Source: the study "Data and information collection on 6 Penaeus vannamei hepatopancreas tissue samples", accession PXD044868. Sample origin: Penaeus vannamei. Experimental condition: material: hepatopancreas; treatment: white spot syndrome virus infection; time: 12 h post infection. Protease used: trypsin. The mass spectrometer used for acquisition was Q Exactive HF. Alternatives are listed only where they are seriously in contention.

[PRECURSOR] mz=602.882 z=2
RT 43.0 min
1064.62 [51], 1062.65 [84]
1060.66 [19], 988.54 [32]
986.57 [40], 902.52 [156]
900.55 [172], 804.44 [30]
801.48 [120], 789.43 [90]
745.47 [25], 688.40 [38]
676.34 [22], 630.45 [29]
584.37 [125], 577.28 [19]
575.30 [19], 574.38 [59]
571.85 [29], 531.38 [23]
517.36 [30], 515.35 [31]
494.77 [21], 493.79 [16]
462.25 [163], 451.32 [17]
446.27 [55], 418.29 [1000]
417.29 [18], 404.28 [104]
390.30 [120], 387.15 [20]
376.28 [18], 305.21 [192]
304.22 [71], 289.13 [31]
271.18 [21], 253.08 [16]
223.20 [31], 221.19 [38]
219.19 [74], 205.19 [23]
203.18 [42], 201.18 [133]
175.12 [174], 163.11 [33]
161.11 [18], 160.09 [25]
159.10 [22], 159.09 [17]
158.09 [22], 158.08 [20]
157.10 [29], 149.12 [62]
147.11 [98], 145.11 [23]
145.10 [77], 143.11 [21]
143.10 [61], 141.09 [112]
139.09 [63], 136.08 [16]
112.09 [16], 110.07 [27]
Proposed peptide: (itraq8)-VLLESAIR - 0.90
Modifications: an iTRAQ 8-plex tag on the N-terminus; Calculated mass: 1203.7494 Da; Backbone bonds with an ion: 5 of 7; From protein: Iron regulatory protein 1-like protein (C7M84_013304, A0A423SWK1); Residues: 45-52; Species: Penaeus vannamei; Observed mass: 1203.749 Da
Ions assigned: 112.09 (imm(R-NH3)), 158.09 (y1-NH3), 175.12 (y1), 271.18 (y2-NH3), 376.28 (a1), 404.28 (b1), 446.27 (y4), 517.36 (b2), 630.45 (b3), 688.40 (y6), 801.48 (y7)